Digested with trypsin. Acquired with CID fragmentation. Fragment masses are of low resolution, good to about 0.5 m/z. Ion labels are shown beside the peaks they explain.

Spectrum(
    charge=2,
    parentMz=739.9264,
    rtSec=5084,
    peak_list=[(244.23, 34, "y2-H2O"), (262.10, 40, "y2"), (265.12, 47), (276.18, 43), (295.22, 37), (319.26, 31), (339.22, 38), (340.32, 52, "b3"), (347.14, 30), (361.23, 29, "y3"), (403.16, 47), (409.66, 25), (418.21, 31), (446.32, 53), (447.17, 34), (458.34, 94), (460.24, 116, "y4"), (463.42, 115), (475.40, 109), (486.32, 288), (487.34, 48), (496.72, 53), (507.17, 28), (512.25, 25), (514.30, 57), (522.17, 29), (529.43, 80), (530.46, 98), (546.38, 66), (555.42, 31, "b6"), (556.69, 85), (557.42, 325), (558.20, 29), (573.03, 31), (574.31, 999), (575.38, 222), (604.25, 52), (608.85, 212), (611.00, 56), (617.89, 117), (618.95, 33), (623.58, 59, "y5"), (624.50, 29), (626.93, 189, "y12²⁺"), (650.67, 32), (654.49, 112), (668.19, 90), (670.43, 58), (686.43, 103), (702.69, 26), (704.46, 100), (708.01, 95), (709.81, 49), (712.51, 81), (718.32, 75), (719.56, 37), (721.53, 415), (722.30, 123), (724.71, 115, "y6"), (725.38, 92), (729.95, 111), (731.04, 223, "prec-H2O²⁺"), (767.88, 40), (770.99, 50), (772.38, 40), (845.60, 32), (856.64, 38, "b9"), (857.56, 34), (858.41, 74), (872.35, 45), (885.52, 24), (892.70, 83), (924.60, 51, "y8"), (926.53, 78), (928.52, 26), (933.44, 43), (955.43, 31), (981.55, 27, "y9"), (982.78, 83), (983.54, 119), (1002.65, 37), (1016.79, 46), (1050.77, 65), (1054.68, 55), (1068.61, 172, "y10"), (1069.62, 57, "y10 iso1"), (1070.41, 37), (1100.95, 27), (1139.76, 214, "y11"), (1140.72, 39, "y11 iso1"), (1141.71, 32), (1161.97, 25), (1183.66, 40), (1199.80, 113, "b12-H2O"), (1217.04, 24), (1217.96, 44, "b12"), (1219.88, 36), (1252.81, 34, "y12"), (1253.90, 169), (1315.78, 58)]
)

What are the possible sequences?
ILLASGSITYVVDK
Posterior probability: 99%

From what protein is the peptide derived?
HTH-type transcriptional regulator MhqR (mhqR, O31672), residues 58 to 71.

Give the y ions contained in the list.
y2, y3, y4, y5, y6, y8, y9, y10, y11 and y12.

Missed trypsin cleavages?
No missed cleavages.